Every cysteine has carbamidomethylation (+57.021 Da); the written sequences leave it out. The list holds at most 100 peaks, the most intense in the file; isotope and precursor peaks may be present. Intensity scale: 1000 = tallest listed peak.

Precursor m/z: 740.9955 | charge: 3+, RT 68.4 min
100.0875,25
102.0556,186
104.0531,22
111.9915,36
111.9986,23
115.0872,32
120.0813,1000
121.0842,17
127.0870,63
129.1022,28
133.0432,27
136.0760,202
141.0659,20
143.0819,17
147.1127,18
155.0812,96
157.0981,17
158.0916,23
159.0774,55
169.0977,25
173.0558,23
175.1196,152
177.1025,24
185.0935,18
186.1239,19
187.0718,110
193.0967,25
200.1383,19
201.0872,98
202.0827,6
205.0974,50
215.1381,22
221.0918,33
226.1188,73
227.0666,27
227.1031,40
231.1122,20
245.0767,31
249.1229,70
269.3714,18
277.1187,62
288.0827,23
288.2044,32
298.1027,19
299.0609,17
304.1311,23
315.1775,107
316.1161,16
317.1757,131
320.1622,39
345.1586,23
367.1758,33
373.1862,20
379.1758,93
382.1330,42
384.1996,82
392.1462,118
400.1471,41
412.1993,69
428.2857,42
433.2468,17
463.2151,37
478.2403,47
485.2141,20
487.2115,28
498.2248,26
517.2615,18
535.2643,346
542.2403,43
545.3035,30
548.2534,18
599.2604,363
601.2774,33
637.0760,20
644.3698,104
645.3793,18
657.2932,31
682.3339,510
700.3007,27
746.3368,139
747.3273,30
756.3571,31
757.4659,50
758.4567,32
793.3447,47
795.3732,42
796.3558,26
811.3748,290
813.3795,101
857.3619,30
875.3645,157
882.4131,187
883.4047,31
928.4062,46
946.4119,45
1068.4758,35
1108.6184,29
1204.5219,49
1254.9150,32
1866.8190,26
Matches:
  GPAWSNSLFEDAAEFGYGM[Oxidation]R, probability 99%
Mods: oxidation on M19 | Formula: C99H137N25O32S | Theoretical neutral mass: 2219.9582 Da | Precursor error: +2.9 ppm | Cleavages seen: 13 of 19 | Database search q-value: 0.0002
Explained peaks: 102.0556 E immonium, 104.0531 M immonium, 115.0872 int AA-CO, 120.0813 F immonium, 121.0842 F immonium M+1, 127.0870 a2, 136.0760 Y immonium, 143.0819 int AA, 155.0812 b2, 158.0916 y1-NH3, 159.0774 int DA-CO, 169.0977 int PA, 175.1196 y1, 177.1025 int FG-CO, 187.0718 int DA, 193.0967 int GY-CO, 201.0872 int AE, 202.0827 int SN, 205.0974 int FG, 221.0918 int GY, 226.1188 b3, 227.0666 int ED-H2O, 245.0767 int ED, 249.1229 int FE-CO, 277.1187 int FE, 298.1027 int EDA-H2O, 315.1775 y3-CH4SO, 316.1161 int EDA, 345.1586 int AWS, 379.1758 y3, 392.1462 int FED, 412.1993 b4, 478.2403 y4-CH4SO, 535.2643 y5-CH4SO, 542.2403 y4, 599.2604 y5, 682.3339 y6-CH4SO, 700.3007 b7, 746.3368 y6, 795.3732 b8-H2O, 796.3558 b8-NH3, 811.3748 y7-CH4SO, 813.3795 b8, 857.3619 y7-H2O, 875.3645 y7, 882.4131 y8-CH4SO, 928.4062 y8-H2O, 946.4119 y8, 1068.4758 y10-CH4SO, 1204.5219 b11

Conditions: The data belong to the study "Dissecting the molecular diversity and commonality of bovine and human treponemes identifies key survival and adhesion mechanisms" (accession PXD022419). Sample details: organism: Treponema pedis; material: cell pellet. The digestion used trypsin. Measured on Q Exactive.